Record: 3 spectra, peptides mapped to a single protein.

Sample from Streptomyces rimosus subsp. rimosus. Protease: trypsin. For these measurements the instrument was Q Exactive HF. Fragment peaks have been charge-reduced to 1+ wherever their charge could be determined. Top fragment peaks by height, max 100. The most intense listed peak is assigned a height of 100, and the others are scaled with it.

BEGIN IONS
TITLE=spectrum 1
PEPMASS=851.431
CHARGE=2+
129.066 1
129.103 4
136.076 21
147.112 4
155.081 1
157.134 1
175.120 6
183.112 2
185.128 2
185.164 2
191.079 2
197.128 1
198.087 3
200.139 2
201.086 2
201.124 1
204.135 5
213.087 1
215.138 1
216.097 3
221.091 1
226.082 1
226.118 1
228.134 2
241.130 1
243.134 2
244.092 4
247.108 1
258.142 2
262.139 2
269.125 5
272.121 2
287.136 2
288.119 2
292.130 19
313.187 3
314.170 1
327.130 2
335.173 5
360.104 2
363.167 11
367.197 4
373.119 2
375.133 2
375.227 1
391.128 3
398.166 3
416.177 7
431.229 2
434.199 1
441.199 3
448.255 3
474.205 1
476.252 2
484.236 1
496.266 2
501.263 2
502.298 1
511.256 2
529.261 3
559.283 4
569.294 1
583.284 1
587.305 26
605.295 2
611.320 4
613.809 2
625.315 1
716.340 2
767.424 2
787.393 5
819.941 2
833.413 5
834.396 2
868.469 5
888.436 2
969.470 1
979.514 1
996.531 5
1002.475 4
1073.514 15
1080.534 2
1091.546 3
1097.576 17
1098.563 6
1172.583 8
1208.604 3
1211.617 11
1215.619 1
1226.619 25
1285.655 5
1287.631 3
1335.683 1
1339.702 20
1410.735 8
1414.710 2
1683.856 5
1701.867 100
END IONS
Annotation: 147.112 [y1], 204.135 [y2], 367.197 [y3], 611.320 [y5], 767.424 [y6], 868.469 [y7], 996.531 [y8], 1097.576 [y9], 1226.619 [y10], 613.809 [y10^2+], 1339.702 [y11], 1410.735 [y12], 129.066 [b2], 292.130 [b3], 363.167 [b4], 476.252 [b5], 605.295 [b6], 834.396 [b8], 1091.546 [b10], 1335.683 [b12], 129.103 [y1-H2O], 979.514 [y8-NH3], 1080.534 [y9-NH3], 1208.604 [y10-H2O], 335.173 [a4], 448.255 [a5], 1701.867 [prec], 314.170 [internal-ALE], 136.076 [Imm-Y]
Sequence: AGYALETQTRPFYGK
Estimated confidence: almost certain, 99%
Alternative assignments: -

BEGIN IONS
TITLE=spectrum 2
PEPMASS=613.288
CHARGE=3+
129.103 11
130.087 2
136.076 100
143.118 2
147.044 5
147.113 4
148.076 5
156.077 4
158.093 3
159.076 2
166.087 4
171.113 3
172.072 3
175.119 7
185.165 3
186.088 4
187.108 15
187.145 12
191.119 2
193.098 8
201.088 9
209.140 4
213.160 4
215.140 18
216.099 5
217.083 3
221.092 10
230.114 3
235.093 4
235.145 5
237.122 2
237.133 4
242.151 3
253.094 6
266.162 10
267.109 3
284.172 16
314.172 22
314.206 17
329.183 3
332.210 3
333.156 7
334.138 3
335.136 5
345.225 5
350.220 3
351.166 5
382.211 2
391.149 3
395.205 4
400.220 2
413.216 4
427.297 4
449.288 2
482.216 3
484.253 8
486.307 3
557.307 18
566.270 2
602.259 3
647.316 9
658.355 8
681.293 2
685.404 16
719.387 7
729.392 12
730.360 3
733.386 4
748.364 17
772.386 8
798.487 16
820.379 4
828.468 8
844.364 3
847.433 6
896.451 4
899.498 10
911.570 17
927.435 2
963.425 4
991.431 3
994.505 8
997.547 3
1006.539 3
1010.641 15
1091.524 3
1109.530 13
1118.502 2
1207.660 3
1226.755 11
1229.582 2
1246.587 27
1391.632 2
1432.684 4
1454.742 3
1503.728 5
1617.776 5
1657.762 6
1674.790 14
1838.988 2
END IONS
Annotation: 147.113 [y1], 284.172 [y2], 413.216 [y3], 484.253 [y4], 647.316 [y5], 748.364 [y6], 847.433 [y7], 994.505 [y8], 1109.530 [y9], 1246.587 [y10], 1432.684 [y12], 1503.728 [y13], 1617.776 [y14], 1674.790 [y15], 221.092 [b2], 335.136 [b3], 844.364 [b8], 991.431 [b9], 129.103 [y1-H2O], 130.087 [y1-NH3], 266.162 [y2-H2O], 395.205 [y3-H2O], 730.360 [y6-H2O], 1091.524 [y9-H2O], 1657.762 [y15-NH3], 193.098 [a2], 136.076 [Imm-Y]
Sequence: YGNASVHDFVTYAEHK
Estimated confidence: almost certain, 99%
Alternative assignments: -

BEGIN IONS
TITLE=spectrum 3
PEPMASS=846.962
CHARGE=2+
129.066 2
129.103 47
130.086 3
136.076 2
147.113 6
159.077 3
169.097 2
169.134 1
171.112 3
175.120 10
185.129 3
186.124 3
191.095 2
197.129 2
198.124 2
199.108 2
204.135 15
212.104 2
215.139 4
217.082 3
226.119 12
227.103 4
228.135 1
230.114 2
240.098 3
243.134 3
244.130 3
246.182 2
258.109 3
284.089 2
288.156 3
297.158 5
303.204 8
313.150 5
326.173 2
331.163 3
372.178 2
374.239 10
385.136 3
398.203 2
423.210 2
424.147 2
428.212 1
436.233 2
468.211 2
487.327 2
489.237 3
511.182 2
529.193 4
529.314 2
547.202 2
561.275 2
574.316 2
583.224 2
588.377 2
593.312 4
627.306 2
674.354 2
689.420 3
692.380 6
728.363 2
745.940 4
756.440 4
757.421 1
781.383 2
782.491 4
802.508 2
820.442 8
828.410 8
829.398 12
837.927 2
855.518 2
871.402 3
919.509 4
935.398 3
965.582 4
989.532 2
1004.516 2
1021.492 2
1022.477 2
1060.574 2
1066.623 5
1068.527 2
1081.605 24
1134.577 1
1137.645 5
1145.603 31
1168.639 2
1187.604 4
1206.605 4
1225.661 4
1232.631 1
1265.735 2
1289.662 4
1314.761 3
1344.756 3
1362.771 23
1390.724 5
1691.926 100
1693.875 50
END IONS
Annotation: 147.113 [y1], 204.135 [y2], 303.204 [y3], 374.239 [y4], 487.327 [y5], 588.377 [y6], 689.420 [y7], 802.508 [y8], 965.582 [y9], 1066.623 [y10], 1137.645 [y11], 1362.771 [y13], 745.940 [y14^2+], 331.163 [b3], 428.212 [b4], 627.306 [b6], 728.363 [b7], 1004.516 [b9], 1206.605 [b11], 1390.724 [b13], 129.103 [y1-H2O], 130.086 [y1-NH3], 186.124 [y2-H2O], 1344.756 [y13-H2O], 313.150 [b3-H2O], 228.135 [internal-AVG], 297.158 [internal-PQA], 398.203 [internal-PQAT], 674.354 [internal-PQATYL], 136.076 [Imm-Y]
Sequence: SDKPQATYLTTLAVGK
Estimated confidence: almost certain, 99%
Alternative assignments: -

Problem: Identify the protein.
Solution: Aminopeptidase N (pepN1, A0ABY3YV62).

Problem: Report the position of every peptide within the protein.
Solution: SDKPQATYLTTLAVGK (210-225), AGYALETQTRPFYGK (289-303), YGNASVHDFVTYAEHK (427-442).

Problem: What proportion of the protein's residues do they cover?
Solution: Coverage: 47 of 505 residues, 9%.